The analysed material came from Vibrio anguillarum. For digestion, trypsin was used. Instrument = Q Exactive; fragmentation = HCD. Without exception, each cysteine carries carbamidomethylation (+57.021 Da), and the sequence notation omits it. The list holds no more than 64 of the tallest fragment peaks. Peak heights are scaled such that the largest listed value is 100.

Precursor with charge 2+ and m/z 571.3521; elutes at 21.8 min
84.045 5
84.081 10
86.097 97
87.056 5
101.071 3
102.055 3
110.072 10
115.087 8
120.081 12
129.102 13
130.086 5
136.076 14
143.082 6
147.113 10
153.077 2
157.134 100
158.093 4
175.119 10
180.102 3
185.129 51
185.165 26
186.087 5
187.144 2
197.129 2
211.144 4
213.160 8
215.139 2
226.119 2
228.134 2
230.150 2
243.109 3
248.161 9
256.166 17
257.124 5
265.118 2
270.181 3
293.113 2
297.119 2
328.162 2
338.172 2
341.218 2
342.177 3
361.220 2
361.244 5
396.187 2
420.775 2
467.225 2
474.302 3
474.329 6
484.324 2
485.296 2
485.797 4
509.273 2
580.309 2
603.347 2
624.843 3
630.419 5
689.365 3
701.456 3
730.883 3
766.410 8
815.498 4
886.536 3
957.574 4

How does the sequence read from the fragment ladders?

Precursor record: m/z 571.3521 | charge 2+ | neutral mass 1140.690 Da.

From the C-terminus, the y series, with water plus one proton (19.018) as its origin:
y1 147.113: +128.095 = K
y2 248.161: +101.048 = T
y3 361.244: +113.083 = L/I
y4 474.329: +113.085 = L/I
y ion 630.419: +156.090 = a gap that may be R, or G + V (this step gives no order)
y ion 701.456: +71.037 = A
y ion 815.498: +114.042 = N
y ion 886.536: +71.038 = A
y ion 957.574: +71.038 = A
Beyond the last y ion, up to the whole peptide (MH+): 184.12 = a gap that may be A + L/I (this step gives no order)

In the b series, reading runs from the N-terminus and begins at a proton (1.007):
b2 185.129: +184.122 = a gap that may be A + L/I (this step gives no order)
b3 256.166: +71.037 = A

So far the sequence reads <184.122>AANA<156.090>LLTK, with masses in place of the unread parts. Any L could be I.

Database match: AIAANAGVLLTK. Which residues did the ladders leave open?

AI accounts for the 184.122 gap (calc. 184.121).
GV accounts for the 156.090 gap (calc. 156.090).
The peptide's calculated mass is 1140.687 Da.

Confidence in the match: 0.99
Labelled peaks: K-17 immonium 84.081; L/I immonium 86.097; N immonium 87.056; int AA-28 115.087; y1-18 129.102; y1-17 130.086; int AA 143.082; y1 147.113; a2 157.134; int AN-28 158.093; b2 185.129; int VL-28 185.165; int AN 186.087; int LT-28 187.144; int LT-18 197.129; int VL 213.160; int LT 215.139; int AGV 228.134; y2-18 230.150; int NAG 243.109; y2 248.161; b3 256.166; int AAN 257.124; int GVL 270.181; int AANA 328.162; int AGVL 341.218; int NAGV 342.177; y3 361.244; y4 474.329; y6 630.419; y7 701.456; y8 815.498; y9 886.536; y10 957.574